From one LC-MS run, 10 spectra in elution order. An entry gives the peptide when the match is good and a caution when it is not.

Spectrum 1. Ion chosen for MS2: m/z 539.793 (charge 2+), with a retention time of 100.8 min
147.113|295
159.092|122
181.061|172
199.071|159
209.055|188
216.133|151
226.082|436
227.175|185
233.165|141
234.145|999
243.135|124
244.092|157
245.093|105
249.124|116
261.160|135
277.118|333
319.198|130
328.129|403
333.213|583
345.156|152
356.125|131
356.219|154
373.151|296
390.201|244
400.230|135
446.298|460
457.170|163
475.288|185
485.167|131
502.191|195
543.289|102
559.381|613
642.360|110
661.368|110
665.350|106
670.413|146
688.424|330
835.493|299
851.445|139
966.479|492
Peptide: ENFELLVSK, 0.99
Matched intensity: 64%
Backbone bonds with an ion: 7 of 8
Organism: Bdellovibrio bacteriovorus
Precursor neutral mass: 1077.571 Da
Identified fragments: 147.113 y_1, 234.145 y_2, 333.213 y_3, 446.298 y_4, 559.381 y_5, 688.424 y_6, 835.493 y_7, 244.092 b_2, 216.133 y_2-H2O, 670.413 y_6-H2O, 226.082 b_2-H2O, 373.151 b_3-H2O, 502.191 b_4-H2O, 227.175 LL internal, 243.135 EL internal, 249.124 FE-CO internal, 277.118 FE internal, 356.219 ELL internal, 390.201 FEL internal

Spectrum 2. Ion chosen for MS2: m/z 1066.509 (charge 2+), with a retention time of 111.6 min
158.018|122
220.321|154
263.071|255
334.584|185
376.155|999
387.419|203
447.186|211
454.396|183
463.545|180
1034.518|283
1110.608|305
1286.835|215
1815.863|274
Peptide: M[+15.9949]DIANEESVNSAVDHILEK with an M+2 precursor, 0.60
Precursor neutral mass: 2131.003 Da (M+2 peak)
Identified fragments: 263.071 b_2, 376.155 b_3, 447.186 b_4

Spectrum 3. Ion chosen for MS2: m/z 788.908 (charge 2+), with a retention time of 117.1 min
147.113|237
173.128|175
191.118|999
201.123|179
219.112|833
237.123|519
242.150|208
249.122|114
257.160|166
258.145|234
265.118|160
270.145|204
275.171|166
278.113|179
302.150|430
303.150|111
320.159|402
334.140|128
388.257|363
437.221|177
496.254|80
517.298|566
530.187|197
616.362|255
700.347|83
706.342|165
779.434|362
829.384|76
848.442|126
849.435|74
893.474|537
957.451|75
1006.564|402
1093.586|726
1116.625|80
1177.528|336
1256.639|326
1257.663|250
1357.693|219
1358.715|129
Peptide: AFTYSLNYVELQK with an M+1 precursor, 0.99
Matched intensity: 79%
Backbone bonds with an ion: 11 of 12
Precursor neutral mass: 1575.801 Da (M+1 peak)
Identified fragments: 147.113 y_1, 275.171 y_2, 388.257 y_3, 517.298 y_4, 616.362 y_5, 779.434 y_6, 893.474 y_7, 1006.564 y_8, 1093.586 y_9, 1256.639 y_10, 1357.693 y_11, 219.112 b_2, 320.159 b_3, 257.160 y_2-H2O, 258.145 y_2-NH3, 302.150 b_3-H2O, 191.118 a_2, 173.128 SL-CO internal, 201.123 SL internal, 237.123 TY-CO internal, 242.150 LQ internal, 249.122 FT internal, 265.118 TY internal, 278.113 NY internal

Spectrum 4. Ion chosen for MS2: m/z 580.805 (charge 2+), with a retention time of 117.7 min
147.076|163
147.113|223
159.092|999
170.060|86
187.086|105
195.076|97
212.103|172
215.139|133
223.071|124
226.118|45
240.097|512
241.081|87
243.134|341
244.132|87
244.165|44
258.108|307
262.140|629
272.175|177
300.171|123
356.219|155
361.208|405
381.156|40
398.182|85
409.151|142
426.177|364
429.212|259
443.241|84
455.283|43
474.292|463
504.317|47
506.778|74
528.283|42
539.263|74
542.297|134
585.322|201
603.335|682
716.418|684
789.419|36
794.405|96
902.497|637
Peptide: EQWLELVDK with an M+1 precursor, 0.99
Matched intensity: 86%
Backbone bonds with an ion: 7 of 8
Organism: Bdellovibrio bacteriovorus
Precursor neutral mass: 1159.595 Da (M+1 peak)
Identified fragments: 147.113 y_1, 262.140 y_2, 361.208 y_3, 474.292 y_4, 603.335 y_5, 716.418 y_6, 902.497 y_7, 258.108 b_2, 244.132 y_2-H2O, 585.322 y_5-H2O, 443.241 y_7-NH3(2+), 506.778 y_8-H2O(2+), 240.097 b_2-H2O, 241.081 b_2-NH3, 426.177 b_3-H2O, 539.263 b_4-H2O, 215.139 LE-CO internal, 243.134 LE internal, 272.175 WL-CO internal, 300.171 WL internal, 356.219 LEL internal, 429.212 WLE internal, 455.283 LELV internal, 542.297 WLEL internal, 159.092 immonium W

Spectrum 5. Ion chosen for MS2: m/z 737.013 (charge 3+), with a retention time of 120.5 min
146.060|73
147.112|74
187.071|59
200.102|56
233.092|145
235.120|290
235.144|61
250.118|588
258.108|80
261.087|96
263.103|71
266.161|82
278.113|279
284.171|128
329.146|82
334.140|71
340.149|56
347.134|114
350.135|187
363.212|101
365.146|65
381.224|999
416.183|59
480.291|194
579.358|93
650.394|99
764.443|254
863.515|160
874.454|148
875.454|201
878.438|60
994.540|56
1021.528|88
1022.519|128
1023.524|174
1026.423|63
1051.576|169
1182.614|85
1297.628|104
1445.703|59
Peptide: NYSAQEAFDMGMVNAVVPHK with an M+1 precursor, 0.99
Matched intensity: 75%
Backbone bonds with an ion: 14 of 19
Organism: Bdellovibrio bacteriovorus
Precursor neutral mass: 2208.017 Da (M+1 peak)
Identified fragments: 147.112 y_1, 284.171 y_2, 381.224 y_3, 480.291 y_4, 579.358 y_5, 650.394 y_6, 764.443 y_7, 863.515 y_8, 994.540 y_9, 1051.576 y_10, 1182.614 y_11, 1297.628 y_12, 278.113 b_2, 365.146 b_3, 1026.423 b_9, 266.161 y_2-H2O, 363.212 y_3-H2O, 261.087 b_2-NH3, 347.134 b_3-H2O, 250.118 a_2, 200.102 AQ internal, 235.120 PH internal, 258.108 QE internal, 263.103 FD internal, 329.146 AQE internal, 334.140 AFD internal

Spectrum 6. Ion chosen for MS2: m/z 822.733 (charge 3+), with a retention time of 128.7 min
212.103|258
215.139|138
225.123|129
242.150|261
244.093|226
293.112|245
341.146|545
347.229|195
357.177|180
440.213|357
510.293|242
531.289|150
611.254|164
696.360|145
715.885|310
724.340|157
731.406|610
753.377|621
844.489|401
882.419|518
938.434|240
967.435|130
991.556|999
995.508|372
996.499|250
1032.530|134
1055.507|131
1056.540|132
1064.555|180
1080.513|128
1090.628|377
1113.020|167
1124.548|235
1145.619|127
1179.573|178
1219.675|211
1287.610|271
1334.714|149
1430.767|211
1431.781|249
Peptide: LQDPFGH[+57.0215]DLVYELEGGEYSLK, 0.60 / LQDPFGHD[+57.0215]LVYELEGGEYSLK, 0.10
The doubt is over which residue is modified.
Precursor neutral mass: 2465.177 Da
Identified fragments (top candidate): 347.229 y_3, 510.293 y_4, 696.360 y_6, 753.377 y_7, 882.419 y_8, 995.508 y_9, 1124.548 y_10, 1287.610 y_11, 1055.507 y_18(2+), 1113.020 y_19(2+), 242.150 b_2, 357.177 b_3, 967.435 b_8, 1080.513 b_9, 1179.573 b_10, 225.123 b_2-NH3, 244.093 EGG internal, 341.146 QDP internal, 611.254 PFGH[+57.0215]D internal, 724.340 PFGH[+57.0215]DL internal

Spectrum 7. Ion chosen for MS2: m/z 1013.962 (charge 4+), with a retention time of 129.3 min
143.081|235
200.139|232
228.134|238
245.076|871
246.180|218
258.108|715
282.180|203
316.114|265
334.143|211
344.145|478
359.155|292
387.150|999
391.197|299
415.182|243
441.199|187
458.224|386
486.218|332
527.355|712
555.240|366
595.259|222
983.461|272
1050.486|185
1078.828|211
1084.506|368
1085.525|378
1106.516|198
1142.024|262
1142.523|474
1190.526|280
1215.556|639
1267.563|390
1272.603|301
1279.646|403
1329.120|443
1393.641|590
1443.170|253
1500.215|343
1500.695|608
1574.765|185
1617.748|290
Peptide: AADEVSVM[+15.9949]SFN[+0.9840]VENLFDTTHDENRNDYTYMPLAVK, 0.50 / AADEVSVM[+15.9949]SFNVENLFDTTHDENRNDYTYMPLAVK with an M+1 precursor, 0.40
Deamidation and a 13C precursor both add about 1 Da.
Organism: Bdellovibrio bacteriovorus
Precursor neutral mass: 4051.819 Da
Identified fragments (top candidate): 246.180 y_2, 527.355 y_5, 983.461 y_16(2+), 1084.506 y_18(2+), 1142.024 y_19(2+), 1215.556 y_20(2+), 1329.120 y_22(2+), 1393.641 y_23(2+), 1443.170 y_24(2+), 1500.695 y_25(2+), 1617.748 y_27(2+), 1078.828 y_27(3+), 143.081 b_2, 258.108 b_3, 387.150 b_4, 486.218 b_5, 1267.563 b_12, 555.240 b_6-H2O, 359.155 a_4, 458.224 a_5, 200.139 NL-CO internal, 228.134 NL internal, 245.076 DE internal, 282.180 PLA internal, 316.114 ADE internal, 334.143 SVM[+15.9949] internal, 344.145 DEV internal, 415.182 ADEV internal, 1142.523 y_19(2+)+i

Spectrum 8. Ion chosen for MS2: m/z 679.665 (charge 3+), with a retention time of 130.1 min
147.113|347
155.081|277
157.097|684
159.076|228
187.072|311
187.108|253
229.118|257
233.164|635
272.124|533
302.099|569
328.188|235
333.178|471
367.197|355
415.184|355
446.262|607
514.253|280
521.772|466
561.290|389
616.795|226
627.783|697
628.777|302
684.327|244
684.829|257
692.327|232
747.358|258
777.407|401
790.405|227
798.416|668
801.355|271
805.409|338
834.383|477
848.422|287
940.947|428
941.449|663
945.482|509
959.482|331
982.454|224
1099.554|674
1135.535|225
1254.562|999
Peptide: GVDADIVLPGPFSADDIGEK, carrying a sodium ion in place of a proton (+21.982 Da) at an undetermined site, 0.90
Organism: Bdellovibrio bacteriovorus
Precursor neutral mass: 2035.973 Da
Identified fragments: 147.113 y_1, 333.178 y_3, 446.262 y_4, 561.290 y_5, 747.358 y_7, 834.383 y_8, 1135.535 y_11, 616.795 y_12(2+), 940.947 y_18(2+), 157.097 b_2, 272.124 b_3, 692.327 b_7, 805.409 b_8, 959.482 b_10, 302.099 ADD internal, 415.184 ADDI internal, 941.449 y_18(2+)+i

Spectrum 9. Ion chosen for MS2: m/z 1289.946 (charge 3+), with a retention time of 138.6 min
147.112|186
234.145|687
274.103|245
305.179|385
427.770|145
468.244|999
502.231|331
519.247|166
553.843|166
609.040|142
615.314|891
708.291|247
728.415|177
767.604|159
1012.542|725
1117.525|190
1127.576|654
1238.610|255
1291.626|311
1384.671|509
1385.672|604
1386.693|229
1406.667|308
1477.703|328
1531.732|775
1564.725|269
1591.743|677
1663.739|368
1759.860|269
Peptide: SADFSEAVQTVRDANPAFADLMFEQN[+0.9840]GLNLFYASK, 0.90
Matched intensity: 82%
Backbone bonds with an ion: 15 of 34
Organism: Bdellovibrio bacteriovorus
Precursor neutral mass: 3866.816 Da
Identified fragments: 147.112 y_1, 234.145 y_2, 305.179 y_3, 468.244 y_4, 615.314 y_5, 1012.542 y_9, 1127.576 y_10, 1384.671 y_12, 1531.732 y_13, 274.103 b_3, 708.291 b_7, 1291.626 b_12, 1406.667 b_13, 1477.703 b_14, 1591.743 b_15, 1238.610 y_11-NH3, 1117.525 b_11-H2O, 502.231 PAFAD internal, 1385.672 y_12+i

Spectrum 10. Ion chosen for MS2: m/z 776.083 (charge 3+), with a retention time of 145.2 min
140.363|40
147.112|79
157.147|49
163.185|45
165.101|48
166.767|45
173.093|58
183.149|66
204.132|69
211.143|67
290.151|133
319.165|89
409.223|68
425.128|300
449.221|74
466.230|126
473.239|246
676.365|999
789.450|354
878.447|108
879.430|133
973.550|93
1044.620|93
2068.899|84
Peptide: AAFFTAGSVQLGMAAILPLFDGK with an M+1 precursor, 0.90
Matched intensity: 69%
Backbone bonds with an ion: 8 of 22
Organism: Bdellovibrio bacteriovorus
Precursor neutral mass: 2325.227 Da (M+1 peak)
Identified fragments: 147.112 y_1, 204.132 y_2, 319.165 y_3, 466.230 y_4, 676.365 y_6, 789.450 y_7, 1044.620 y_10, 290.151 b_3, 173.093 TA internal, 183.149 LP-CO internal, 211.143 LP internal, 473.239 PLFD internal

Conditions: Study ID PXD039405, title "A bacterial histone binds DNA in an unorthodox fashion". The sample: organism: Bdellovibrio bacteriovorus; material: cells; extract: whole cell extract; method: Q Exactive, HCD, 120 min gradient. Proteins were digested with trypsin. The experiment used HCD for fragmentation.